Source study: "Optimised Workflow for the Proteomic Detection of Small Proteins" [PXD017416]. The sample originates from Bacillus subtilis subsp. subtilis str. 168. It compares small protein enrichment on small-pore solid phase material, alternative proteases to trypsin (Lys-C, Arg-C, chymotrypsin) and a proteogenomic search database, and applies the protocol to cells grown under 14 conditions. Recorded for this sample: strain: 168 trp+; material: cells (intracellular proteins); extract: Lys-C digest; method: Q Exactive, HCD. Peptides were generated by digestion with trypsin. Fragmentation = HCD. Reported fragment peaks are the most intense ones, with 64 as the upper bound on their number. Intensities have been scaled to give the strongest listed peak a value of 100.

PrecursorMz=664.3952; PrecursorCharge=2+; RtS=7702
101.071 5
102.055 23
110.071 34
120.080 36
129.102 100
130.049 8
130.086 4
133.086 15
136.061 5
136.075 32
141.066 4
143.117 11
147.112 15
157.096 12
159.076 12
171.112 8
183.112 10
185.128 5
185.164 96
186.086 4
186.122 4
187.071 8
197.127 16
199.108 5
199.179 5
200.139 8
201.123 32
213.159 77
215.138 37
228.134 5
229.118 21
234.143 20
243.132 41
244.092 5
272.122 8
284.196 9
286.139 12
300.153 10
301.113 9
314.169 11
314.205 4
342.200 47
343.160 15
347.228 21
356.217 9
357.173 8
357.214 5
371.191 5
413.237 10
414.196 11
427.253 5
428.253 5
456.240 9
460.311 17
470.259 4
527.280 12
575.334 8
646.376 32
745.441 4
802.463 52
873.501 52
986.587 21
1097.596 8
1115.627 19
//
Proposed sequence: VLELAGVADILSK, almost certain, 99%
Modifications: none
Calculated monoisotopic mass: 1326.7759 Da
Precursor mass error: -0.0 ppm
Explained intensity: 77%
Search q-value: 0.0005
Protein match: Small ribosomal subunit protein uS5 (rpsE, P21467)
Specificity: one end was not made by the enzyme
Residues whose order the peaks leave open: V1-L2
Interpreted peaks: immonium E = 102.055; y1-H2O = 129.102; y1-NH3 = 130.086; int. VA-CO = 143.117; y1 = 147.112; int. GV = 157.096; int. AD-CO = 159.076; int. VA = 171.112; int. LS-H2O = 183.112; int. LA = 185.128; a2 = 185.164; int. AD = 187.071; int. LS = 201.123; b2 = 213.159; int. LE-CO = 215.138; int. AGV = 228.134; int. DI = 229.118; y2 = 234.143; int. LE = 243.132; int. VAD = 286.139; int. ADI = 300.153; int. ELA = 314.169; a3 = 314.205; b3 = 342.200; int. GVAD = 343.160; y3 = 347.228; int. LEL = 356.217; int. ELAG = 371.191; int. ADIL = 413.237; int. LELA = 427.253; y9-H2O(2+) = 428.253; y4 = 460.311; y5 = 575.334; y6 = 646.376; y7 = 745.441; y8 = 802.463; y9 = 873.501; y10 = 986.587; y11 = 1115.627